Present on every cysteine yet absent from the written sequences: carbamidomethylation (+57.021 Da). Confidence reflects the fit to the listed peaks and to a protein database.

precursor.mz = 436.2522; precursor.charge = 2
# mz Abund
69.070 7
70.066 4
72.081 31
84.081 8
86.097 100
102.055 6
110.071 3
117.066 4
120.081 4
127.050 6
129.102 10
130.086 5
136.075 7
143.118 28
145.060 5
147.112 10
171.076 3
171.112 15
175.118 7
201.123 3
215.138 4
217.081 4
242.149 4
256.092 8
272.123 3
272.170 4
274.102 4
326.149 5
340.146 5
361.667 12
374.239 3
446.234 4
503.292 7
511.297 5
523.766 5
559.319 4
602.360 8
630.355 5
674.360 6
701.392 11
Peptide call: AVAALEAAR
How sure: 99%
Modified residues: none
Molecular formula: C37H66N12O12
Precursor mass error: -2.8 ppm
Matched intensity: 58%
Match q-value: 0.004
From protein: Fructose-bisphosphate aldolase (FBA1, P14540)
Organism: Saccharomyces cerevisiae
Cleavage: one end was not made by the enzyme
Residues whose order the peaks leave open: A1-V2, E6-A8
Explained peaks: 175.12 y(1)+, 446.23 y(4)+, 559.32 y(5)+, 630.36 y(6)+, 701.39 y(7)+, 171.11 b(2)+, 242.15 b(3)+, 143.12 a(2)+, 272.12 int(EAA), 72.08 Imm-V, 86.10 Imm-L/I, 102.06 Imm-E

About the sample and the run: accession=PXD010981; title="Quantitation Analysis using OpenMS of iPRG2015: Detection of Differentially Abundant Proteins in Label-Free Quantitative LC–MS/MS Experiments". The specimen is from Saccharomyces cerevisiae. The sample: strain: S288c (ATCC 204508); material: tryptic digest of whole cells with spiked-in protein digests; spike-in mixture: sample 1. Protein digestion was performed with trypsin. The instrument was Q Exactive, and the fragmentation method was HCD.